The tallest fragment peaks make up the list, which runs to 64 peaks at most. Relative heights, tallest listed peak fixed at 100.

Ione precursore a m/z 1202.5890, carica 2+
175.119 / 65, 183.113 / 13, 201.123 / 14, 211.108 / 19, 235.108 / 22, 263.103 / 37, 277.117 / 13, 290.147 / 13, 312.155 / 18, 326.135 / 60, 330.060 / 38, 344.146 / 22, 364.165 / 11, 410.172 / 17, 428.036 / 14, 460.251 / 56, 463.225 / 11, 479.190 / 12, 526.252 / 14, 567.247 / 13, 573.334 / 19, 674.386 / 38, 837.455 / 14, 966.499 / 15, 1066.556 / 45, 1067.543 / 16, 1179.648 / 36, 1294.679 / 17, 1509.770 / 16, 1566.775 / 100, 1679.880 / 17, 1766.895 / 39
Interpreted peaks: y1 175.119; y2 290.147; y4 460.251; y5 573.334; y6 674.386; y7 837.455; y9 1066.556; y10 1179.648; y11 1294.679; y13 1509.770; y14 1566.775; y15 1679.880; y16 1766.895; b3 344.146; b2-H2O 211.108; b3-H2O 326.135; a2 201.123; internal FS 235.108; internal DF 263.103; internal DFF 410.172
Interpretation: EVDFFSIGTNDLTQYTLAVDR
ID confidence: confident
Modifications: none | Molecular formula: C107H162N26O37 | Precursor mass error: +1.7 ppm | Backbone bonds with an ion: 14 of 20 | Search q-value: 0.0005 | Precursor neutral mass: 2403.163 Da

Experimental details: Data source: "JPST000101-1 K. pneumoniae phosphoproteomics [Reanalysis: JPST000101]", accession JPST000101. Species sampled: Klebsiella pneumoniae. Recorded for this sample: extract: phosphopeptide enrichment. Protease used: trypsin. Spectra were acquired on TripleTOF 5600.